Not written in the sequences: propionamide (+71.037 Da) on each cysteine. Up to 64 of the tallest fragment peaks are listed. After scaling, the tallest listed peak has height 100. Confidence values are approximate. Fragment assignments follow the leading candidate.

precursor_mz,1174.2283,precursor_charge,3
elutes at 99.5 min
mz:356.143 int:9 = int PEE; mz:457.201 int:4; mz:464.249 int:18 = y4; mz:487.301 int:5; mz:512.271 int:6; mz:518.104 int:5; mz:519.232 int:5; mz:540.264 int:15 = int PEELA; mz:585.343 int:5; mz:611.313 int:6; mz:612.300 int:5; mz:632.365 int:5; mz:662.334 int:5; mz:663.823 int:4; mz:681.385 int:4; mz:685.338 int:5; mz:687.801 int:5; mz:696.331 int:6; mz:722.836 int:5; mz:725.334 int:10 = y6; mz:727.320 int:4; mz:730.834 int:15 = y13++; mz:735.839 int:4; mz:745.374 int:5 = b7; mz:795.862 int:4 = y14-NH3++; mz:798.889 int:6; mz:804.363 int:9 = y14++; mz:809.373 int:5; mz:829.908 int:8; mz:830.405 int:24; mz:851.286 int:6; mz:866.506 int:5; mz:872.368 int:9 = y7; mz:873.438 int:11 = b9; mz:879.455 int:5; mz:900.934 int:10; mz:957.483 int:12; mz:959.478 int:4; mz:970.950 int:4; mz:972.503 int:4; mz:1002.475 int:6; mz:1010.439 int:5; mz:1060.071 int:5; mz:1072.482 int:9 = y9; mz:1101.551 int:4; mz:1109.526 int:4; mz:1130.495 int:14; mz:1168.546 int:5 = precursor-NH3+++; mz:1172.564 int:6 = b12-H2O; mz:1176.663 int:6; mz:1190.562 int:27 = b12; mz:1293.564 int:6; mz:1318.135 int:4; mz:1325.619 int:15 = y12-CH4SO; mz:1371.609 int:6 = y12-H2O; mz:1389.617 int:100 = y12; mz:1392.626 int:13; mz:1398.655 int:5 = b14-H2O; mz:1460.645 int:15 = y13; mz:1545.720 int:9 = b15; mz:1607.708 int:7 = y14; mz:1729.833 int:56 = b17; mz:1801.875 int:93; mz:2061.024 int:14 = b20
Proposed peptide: IFVGNVDGADTTPEELAALFAPYGTVM(+15.99)SCAVM(+15.99)K, highly likely
Calculated mass: 3519.6612 Da; Precursor error: +0.5 ppm; Cleavages seen: 12 of 32; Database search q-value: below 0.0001; Source protein: RNA-binding protein 14 (RBM14, Q96PK6); Protein positions: 3-35; Taxon: Homo sapiens; Observed mass: 3519.663 Da

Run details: The sample originates from Homo sapiens. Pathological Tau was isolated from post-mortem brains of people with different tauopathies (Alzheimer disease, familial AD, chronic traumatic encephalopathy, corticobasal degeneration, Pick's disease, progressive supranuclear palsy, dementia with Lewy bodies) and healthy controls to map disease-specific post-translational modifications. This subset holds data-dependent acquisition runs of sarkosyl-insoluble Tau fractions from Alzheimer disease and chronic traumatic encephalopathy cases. The sample: material: cerebral cortex; clinical group: chronic traumatic encephalopathy; extract: sarkosyl-insoluble fraction. Proteins were subjected to digestion with trypsin. Instrument | timsTOF Pro.